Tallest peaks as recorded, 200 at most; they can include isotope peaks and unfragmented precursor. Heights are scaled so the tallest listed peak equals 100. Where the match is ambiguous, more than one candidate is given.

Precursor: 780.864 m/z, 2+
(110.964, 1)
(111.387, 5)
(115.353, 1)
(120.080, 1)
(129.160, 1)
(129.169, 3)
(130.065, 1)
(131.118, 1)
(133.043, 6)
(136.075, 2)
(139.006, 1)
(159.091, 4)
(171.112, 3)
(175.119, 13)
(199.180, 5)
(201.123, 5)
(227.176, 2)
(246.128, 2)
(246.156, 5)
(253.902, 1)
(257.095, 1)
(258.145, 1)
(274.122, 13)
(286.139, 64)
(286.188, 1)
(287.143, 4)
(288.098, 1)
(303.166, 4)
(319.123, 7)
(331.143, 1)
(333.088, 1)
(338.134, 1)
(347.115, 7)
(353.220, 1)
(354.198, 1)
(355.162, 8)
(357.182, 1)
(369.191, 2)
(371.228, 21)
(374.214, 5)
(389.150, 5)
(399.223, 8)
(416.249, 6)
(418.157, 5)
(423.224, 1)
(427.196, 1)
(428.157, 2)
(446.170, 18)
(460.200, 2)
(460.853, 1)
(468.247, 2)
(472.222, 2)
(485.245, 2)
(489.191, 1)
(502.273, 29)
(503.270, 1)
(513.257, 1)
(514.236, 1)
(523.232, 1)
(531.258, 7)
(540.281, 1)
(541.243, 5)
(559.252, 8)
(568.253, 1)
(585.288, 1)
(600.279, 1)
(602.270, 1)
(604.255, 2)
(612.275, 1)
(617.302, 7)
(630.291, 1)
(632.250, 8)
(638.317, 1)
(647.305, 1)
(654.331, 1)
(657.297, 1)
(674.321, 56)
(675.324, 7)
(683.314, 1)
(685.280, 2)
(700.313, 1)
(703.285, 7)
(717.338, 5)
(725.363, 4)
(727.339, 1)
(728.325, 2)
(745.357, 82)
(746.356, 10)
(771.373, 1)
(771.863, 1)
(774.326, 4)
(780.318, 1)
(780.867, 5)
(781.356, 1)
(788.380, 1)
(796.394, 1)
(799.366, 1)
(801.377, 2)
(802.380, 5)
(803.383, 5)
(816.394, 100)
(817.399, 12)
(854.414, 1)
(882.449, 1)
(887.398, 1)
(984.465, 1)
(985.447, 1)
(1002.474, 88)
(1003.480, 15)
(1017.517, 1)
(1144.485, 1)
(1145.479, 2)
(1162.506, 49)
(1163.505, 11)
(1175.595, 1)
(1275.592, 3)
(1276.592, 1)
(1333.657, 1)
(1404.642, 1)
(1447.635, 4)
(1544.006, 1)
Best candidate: IGDLC[Carbamidomethyl]WAAGDQQAR (confident, 99%)
Modifications: carbamidomethylation on C5
Chemical formula: C65H101N21O22S
Calculated monoisotopic mass: 1559.7151 Da
Bond coverage: 13 of 13
Precursor neutral mass: 1559.713 Da
Ions assigned:
816.394	y8
1002.474	y9
745.357	y7
286.139	b3
674.321	y6
1162.506	y10
502.273	y4
371.228	a4
446.170	int(GDLC[Carbamidomethyl])
1003.480	y9 13C
274.122	int(LC[Carbamidomethyl])
175.119	y1
817.399	y8 13C
1163.505	y10 13C
746.356	y7 13C
399.223	b4
559.252	b5
347.115	int(C[Carbamidomethyl]W)
531.258	a5
675.324	y6 13C
319.123	int(C[Carbamidomethyl]W-CO)
617.302	y5
133.043	immonium C(cam)
541.243	b5-H2O
389.150	int(DLC[Carbamidomethyl])
780.867	precursor²⁺
246.156	y2
374.214	y3
1447.635	y13
287.143	b3 13C
159.091	immonium W
171.112	b2
1275.592	y11
460.200	int(LC[Carbamidomethyl]W)
1145.479	y10-NH3
246.128	int(LC[Carbamidomethyl]-CO)
728.325	y7-NH3
485.245	y4-NH3
887.398	b8
258.145	a3
489.191	int(C[Carbamidomethyl]WAA)
799.366	y8-NH3
1276.592	y11 13C
657.297	y6-NH3
984.465	y9-H2O
1144.485	y10-H2O
771.863	precursor-H2O²⁺
600.279	y5-NH3
985.447	y9-NH3

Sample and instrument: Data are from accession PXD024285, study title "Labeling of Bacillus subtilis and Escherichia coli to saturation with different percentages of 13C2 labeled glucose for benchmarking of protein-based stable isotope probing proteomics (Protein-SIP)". Species in the dataset: Escherichia coli and Bacillus subtilis subsp. subtilis 6051-HGW. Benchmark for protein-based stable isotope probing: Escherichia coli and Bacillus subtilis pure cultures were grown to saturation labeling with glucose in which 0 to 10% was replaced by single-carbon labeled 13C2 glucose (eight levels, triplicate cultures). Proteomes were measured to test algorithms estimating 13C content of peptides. Sample conditions: strain: K12; material: cells; medium: M9 minimal medium with glucose; treatment: glucose-2-13C labeling; dose: 0% 13C2 glucose (natural abundance). The peptides come from proteins digested with trypsin. Spectra from Q Exactive Plus, fragmentation method HCD.